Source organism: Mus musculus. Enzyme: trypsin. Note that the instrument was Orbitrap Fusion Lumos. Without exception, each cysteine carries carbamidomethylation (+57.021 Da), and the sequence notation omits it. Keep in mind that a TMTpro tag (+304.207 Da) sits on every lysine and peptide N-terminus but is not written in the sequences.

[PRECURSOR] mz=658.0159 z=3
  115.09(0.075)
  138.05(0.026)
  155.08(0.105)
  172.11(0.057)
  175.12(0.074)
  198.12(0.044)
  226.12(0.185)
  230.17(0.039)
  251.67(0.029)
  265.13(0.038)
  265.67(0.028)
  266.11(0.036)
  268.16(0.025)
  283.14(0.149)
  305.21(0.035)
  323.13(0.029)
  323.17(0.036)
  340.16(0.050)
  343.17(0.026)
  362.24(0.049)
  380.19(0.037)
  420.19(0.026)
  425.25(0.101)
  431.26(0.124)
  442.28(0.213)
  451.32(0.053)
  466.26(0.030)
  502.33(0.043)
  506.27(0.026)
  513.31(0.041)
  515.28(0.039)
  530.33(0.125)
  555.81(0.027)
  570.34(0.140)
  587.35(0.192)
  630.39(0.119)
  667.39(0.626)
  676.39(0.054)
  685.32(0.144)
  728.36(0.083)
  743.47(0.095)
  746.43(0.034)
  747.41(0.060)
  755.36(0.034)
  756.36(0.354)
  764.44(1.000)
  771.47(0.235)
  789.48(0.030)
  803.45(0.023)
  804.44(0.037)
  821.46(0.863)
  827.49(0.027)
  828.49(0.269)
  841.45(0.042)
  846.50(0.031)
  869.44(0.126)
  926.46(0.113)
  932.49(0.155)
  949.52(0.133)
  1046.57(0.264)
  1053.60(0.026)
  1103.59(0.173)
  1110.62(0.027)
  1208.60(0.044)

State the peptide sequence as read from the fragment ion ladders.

At charge 3+, a precursor m/z of 658.0159 gives a neutral mass of 1971.026 Da.

In the y series, reading runs from the C-terminus and begins at water plus a proton (19.018):
y1 175.12: +156.10 = R
y? 442.28: +267.16 = an unassigned stretch
y? 513.31: +71.03 = A
y? 570.34: +57.03 = G
y? 667.39: +97.05 = P
y? 764.44: +97.05 = P
y? 821.46: +57.02 = G
y? 949.52: +128.06 = Q
y? 1046.57: +97.05 = P
y? 1103.59: +57.02 = G
Taking the last y ion from MH+ leaves 868.44 = an unassigned stretch

b ladder from the N-terminus, baseline proton = 1.007:
b1 362.24: +361.23 = G with the terminal +304.21
b? 685.32: +323.08 = a gap (could be C(+57.02) + Y, in either order)
b? 756.36: +71.04 = A
b? 869.44: +113.08 = L/I
b? 926.46: +57.02 = G
b? 1208.60: +282.14 = an unassigned stretch

Together the steps give G[323.08]ALGPQGPPGA[267.16]R, with each open stretch written as its mass. Read L as L or I.

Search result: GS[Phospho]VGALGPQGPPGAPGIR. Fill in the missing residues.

Gap 323.08 -> S[Phospho]VG (323.088)
Gap 267.16 -> PGI (267.158)
Its calculated mass is 1971.026 Da, and the precursor gives 1971.026.

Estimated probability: 99%
Peak identities:
| m/z | ion |
|---|---|
| 155.08 | internal GP |
| 175.12 | y1 |
| 198.12 | internal PQ-CO |
| 226.12 | internal PQ |
| 268.16 | internal LGP |
| 283.14 | internal GPQ |
| 305.21 | tag ion |
| 323.17 | internal PPGA |
| 340.16 | internal GPQG |
| 362.24 | b1 |
| 380.19 | internal PQGP |
| 425.25 | y4-NH3 |
| 431.26 | b2-H3PO4 |
| 442.28 | y4 |
| 513.31 | y5 |
| 515.28 | y11-NH3++ |
| 530.33 | b3-H3PO4 |
| 570.34 | y6 |
| 587.35 | b4-H3PO4 |
| 667.39 | y7 |
| 685.32 | b4 |
| 728.36 | a5 |
| 747.41 | y8-NH3 |
| 756.36 | b5 |
| 764.44 | y8 |
| 771.47 | b6-H3PO4 |
| 804.44 | y9-NH3 |
| 821.46 | y9 |
| 828.49 | b7-H3PO4 |
| 841.45 | a6 |
| 869.44 | b6 |
| 926.46 | b7 |
| 932.49 | y10-NH3 |
| 949.52 | y10 |
| 1046.57 | y11 |
| 1053.60 | b9-H3PO4 |
| 1103.59 | y12 |
| 1110.62 | b10-H3PO4 |
| 1208.60 | b10 |